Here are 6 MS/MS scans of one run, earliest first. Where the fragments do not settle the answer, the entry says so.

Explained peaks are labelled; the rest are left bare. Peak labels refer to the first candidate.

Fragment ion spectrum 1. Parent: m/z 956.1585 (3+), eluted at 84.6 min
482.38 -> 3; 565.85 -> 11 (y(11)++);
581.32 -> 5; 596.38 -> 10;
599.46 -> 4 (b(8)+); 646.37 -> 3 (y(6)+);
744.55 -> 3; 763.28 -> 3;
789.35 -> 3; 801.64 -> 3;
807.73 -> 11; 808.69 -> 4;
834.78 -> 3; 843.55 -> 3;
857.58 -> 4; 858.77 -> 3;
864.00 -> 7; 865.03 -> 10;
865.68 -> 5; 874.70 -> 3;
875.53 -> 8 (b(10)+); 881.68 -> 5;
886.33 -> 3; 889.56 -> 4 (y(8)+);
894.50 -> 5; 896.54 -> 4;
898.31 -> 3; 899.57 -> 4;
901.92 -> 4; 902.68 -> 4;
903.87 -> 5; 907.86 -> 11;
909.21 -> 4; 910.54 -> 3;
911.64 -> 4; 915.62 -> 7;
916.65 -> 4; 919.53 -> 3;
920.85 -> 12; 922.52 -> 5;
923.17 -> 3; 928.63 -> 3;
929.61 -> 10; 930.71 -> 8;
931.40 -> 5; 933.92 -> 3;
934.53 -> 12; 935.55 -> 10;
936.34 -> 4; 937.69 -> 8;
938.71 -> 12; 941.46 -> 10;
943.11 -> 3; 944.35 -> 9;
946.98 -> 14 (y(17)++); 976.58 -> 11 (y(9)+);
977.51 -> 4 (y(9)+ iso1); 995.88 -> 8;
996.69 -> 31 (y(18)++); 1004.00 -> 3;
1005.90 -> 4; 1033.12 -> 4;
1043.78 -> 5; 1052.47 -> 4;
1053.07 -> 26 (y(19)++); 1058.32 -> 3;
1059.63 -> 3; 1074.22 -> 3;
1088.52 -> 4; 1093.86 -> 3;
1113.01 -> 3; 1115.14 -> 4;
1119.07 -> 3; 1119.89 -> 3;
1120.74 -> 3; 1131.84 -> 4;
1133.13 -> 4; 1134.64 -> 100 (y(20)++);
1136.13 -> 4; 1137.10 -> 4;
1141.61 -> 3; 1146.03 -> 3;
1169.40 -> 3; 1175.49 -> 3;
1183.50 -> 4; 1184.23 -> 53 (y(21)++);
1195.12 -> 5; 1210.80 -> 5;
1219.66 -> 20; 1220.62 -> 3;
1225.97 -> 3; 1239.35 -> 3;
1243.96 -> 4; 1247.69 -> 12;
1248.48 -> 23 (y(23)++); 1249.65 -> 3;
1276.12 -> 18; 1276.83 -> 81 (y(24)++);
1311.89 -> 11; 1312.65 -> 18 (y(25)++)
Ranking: {"GSVAGGAVYLVYDQ[+0.9840]ELLGPSDKSEAALR": 0.85}
Theoretical neutral mass: 2865.4396 Da | Intensity explained: 46% | Cleavages seen: 12 of 27 | Protein's organism: Mus musculus

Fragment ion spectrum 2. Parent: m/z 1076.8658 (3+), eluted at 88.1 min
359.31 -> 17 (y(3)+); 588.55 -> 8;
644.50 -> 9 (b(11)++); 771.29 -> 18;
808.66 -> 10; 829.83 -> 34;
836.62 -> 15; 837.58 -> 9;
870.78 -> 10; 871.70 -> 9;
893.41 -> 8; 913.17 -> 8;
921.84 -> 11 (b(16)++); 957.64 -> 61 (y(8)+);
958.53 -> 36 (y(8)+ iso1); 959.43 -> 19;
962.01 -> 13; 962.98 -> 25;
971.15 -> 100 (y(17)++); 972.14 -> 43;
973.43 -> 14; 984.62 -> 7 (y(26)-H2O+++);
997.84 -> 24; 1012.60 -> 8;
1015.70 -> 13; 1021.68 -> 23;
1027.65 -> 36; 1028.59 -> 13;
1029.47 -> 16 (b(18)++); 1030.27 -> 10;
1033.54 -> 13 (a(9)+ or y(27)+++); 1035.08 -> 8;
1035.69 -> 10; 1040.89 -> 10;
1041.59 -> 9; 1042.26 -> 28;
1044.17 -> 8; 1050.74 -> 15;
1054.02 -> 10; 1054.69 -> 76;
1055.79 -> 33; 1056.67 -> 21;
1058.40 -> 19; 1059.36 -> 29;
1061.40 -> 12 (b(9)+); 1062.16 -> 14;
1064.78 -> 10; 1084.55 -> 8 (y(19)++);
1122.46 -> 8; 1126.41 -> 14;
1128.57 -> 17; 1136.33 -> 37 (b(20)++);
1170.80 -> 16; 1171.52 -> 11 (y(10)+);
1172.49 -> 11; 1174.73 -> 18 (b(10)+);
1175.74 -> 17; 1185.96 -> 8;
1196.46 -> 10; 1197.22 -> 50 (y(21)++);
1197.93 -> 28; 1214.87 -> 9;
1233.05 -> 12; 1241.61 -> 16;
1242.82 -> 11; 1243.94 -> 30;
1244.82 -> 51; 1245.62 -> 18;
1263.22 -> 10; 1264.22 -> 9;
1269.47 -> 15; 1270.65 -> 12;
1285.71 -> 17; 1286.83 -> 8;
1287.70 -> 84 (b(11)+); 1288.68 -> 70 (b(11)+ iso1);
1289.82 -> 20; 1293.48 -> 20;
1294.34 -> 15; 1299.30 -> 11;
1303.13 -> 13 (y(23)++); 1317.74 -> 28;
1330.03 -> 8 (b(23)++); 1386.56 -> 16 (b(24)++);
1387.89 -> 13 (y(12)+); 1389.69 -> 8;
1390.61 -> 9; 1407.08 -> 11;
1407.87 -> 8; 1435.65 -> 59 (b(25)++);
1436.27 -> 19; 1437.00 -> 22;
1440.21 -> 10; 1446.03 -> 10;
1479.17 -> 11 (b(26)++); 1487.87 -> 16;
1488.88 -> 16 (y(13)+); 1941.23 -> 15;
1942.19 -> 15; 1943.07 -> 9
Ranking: {"MQHLNPDPQLIPDQITTDVN[+0.9840]PEC[+57.0215]LVSPR": 0.70, "MQHLNPDPQLIPDQITTDVNPEC[+57.0215]LVSPR picked at isotope +1": 0.10, "MQHLNPDPQLIPDQ[+0.9840]ITTDVNPEC[+57.0215]LVSPR": 0.05}
Protein's organism: Mus musculus

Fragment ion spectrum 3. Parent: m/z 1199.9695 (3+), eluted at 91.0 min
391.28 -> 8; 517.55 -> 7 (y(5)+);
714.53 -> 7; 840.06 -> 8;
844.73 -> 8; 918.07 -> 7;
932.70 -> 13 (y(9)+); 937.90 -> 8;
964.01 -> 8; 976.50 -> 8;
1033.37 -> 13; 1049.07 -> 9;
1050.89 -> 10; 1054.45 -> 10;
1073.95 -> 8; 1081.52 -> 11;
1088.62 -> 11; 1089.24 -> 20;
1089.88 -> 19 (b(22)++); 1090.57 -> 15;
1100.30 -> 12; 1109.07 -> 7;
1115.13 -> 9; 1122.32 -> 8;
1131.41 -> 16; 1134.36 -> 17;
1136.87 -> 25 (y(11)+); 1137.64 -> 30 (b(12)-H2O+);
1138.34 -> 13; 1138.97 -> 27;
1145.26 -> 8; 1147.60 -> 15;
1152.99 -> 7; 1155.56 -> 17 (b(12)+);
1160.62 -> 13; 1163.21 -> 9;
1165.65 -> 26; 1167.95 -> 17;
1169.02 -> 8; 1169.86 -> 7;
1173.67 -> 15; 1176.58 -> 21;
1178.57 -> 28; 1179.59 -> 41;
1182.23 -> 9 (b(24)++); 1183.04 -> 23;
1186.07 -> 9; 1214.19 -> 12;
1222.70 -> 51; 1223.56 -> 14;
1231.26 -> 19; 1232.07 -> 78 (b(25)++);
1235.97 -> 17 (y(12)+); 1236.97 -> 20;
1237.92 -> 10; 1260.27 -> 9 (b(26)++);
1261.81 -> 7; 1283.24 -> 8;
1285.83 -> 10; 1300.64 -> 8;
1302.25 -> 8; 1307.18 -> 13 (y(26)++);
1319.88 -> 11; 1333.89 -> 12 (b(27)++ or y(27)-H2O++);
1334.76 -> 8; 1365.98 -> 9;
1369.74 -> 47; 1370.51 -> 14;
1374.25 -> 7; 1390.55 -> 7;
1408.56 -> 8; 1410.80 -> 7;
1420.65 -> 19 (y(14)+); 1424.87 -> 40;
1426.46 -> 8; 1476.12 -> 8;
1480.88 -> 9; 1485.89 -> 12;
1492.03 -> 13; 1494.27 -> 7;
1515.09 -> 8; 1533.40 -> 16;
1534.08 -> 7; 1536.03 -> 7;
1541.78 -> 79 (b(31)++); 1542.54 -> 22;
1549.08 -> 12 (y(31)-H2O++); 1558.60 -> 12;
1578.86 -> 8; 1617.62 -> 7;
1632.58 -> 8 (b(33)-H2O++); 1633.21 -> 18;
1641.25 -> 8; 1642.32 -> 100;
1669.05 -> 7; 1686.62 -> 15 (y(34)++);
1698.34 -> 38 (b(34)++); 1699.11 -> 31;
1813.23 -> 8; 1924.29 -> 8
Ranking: {"LIASVADDEAAVPNN[+0.9840]KITVVGVGQVGM[+15.9949]AC[+57.0215]AISILGK": 0.35, "LIASVADDEAAVPN[+0.9840]NKITVVGVGQVGM[+15.9949]AC[+57.0215]AISILGK": 0.25}
The doubt is over which residue is modified.

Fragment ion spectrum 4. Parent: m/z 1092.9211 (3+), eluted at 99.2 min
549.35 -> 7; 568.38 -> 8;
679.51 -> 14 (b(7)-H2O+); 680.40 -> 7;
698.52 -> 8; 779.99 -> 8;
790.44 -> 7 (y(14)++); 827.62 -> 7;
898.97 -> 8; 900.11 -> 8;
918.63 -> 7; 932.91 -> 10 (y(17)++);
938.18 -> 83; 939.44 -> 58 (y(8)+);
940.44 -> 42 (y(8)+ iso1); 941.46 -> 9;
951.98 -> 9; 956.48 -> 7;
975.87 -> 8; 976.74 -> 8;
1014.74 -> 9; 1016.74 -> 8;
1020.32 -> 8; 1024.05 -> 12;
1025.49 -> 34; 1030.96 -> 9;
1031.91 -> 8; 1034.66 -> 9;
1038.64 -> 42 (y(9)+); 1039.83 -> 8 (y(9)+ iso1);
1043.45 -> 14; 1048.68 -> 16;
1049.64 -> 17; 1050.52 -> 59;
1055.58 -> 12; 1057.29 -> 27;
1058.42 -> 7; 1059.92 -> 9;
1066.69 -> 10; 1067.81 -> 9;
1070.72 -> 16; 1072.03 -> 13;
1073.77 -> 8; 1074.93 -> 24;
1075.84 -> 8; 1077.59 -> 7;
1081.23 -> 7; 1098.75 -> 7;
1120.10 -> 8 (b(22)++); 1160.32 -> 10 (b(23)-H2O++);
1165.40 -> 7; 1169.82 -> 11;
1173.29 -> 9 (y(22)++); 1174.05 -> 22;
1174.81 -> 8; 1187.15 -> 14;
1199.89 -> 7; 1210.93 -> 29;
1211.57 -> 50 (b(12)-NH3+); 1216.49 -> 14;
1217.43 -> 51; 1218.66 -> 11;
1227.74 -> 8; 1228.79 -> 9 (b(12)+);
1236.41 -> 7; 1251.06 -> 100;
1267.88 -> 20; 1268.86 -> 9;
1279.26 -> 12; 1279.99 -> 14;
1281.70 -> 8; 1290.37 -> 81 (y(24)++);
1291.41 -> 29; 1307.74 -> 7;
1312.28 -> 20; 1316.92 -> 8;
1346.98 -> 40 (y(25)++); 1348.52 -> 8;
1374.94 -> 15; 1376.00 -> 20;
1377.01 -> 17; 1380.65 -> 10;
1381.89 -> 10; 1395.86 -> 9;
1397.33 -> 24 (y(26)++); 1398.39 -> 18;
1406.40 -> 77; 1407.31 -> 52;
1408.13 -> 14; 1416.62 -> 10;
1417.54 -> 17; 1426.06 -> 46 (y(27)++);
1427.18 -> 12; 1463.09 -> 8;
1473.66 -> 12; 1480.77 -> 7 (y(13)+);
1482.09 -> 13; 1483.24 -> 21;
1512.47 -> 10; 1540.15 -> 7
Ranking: {"ALQLGTLFSPAEALKVGVVDEVVPEDQVHSK picked at isotope +1": 0.40, "ALQ[+0.9840]LGTLFSPAEALKVGVVDEVVPEDQVHSK": 0.35}

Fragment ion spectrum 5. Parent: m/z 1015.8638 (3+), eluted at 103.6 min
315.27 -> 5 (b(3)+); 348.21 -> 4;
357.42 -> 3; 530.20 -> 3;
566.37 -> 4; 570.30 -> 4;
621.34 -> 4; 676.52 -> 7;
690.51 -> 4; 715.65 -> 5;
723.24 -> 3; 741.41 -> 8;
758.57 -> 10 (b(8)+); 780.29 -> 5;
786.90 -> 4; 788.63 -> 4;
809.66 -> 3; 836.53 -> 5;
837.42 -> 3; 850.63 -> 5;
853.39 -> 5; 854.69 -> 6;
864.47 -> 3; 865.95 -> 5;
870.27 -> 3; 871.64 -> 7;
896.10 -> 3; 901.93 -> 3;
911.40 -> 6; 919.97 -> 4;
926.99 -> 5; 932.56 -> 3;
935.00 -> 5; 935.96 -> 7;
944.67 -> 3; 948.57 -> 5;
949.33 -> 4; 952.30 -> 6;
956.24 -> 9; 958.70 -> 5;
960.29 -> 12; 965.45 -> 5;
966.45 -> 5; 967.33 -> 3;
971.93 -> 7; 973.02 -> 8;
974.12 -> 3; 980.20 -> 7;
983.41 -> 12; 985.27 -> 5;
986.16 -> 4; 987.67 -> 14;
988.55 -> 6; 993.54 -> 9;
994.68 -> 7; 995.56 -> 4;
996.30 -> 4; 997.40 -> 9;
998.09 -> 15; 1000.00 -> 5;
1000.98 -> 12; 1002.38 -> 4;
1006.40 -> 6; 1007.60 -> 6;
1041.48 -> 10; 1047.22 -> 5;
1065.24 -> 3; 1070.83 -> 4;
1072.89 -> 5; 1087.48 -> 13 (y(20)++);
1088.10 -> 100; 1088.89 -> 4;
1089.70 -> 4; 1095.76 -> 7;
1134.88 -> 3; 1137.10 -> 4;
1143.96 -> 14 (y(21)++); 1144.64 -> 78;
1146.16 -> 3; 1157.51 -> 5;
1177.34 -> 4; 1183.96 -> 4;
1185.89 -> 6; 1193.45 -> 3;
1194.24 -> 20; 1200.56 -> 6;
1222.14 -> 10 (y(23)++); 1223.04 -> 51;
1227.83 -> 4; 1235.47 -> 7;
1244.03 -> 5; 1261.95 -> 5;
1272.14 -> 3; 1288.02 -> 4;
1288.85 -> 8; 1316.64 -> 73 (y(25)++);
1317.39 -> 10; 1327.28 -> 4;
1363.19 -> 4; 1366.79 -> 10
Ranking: {"SNLVGMGVIPLEYLPGETADSLGLTGRER picked at isotope +1": 0.90}
Theoretical neutral mass: 3043.5648 Da | Intensity explained: 14% | Cleavages seen: 5 of 28 | Protein's organism: Mus musculus

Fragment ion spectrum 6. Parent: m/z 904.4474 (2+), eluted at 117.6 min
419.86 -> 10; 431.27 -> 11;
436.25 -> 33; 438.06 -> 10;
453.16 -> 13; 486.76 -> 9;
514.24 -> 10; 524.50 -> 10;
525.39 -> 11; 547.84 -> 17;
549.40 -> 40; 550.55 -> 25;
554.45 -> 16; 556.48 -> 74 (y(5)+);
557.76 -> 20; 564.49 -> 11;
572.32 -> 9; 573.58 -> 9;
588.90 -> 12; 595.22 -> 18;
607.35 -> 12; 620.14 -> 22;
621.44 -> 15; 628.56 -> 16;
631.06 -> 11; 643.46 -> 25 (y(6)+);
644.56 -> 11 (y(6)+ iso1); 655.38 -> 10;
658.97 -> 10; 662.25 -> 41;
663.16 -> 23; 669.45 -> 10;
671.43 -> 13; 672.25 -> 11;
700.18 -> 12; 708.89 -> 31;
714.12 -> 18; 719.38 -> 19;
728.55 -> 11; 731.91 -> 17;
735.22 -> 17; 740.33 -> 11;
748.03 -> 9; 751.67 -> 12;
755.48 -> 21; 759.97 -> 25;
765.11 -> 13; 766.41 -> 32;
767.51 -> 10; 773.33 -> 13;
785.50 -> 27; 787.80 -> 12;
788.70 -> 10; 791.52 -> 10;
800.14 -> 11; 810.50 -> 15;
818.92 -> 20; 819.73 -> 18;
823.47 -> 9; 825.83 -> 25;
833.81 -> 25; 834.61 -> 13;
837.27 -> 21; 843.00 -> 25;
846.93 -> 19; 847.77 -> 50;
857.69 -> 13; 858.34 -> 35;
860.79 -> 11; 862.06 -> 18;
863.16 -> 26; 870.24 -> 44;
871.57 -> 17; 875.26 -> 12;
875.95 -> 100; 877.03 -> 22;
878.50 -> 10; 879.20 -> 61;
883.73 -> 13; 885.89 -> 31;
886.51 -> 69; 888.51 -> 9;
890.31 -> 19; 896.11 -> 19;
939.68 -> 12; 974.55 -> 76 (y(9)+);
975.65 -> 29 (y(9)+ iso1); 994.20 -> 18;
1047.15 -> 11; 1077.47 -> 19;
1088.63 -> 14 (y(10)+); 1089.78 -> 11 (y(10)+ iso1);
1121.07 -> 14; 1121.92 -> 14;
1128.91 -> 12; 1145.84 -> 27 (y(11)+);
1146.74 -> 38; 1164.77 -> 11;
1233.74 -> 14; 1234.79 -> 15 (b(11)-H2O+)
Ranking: {"[+43.0058]-MDFLLGNPFSSPVGQR": 0.80}

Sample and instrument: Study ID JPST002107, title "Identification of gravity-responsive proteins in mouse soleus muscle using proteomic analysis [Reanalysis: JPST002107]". Biological source: Mus musculus. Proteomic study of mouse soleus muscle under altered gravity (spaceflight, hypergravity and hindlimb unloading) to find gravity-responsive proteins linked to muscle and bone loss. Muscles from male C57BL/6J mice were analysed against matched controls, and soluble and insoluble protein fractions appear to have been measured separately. The digest was prepared with trypsin. Data were collected with CID fragmentation on LTQ Orbitrap Elite. Fragment masses are of low resolution, good to about 0.5 m/z.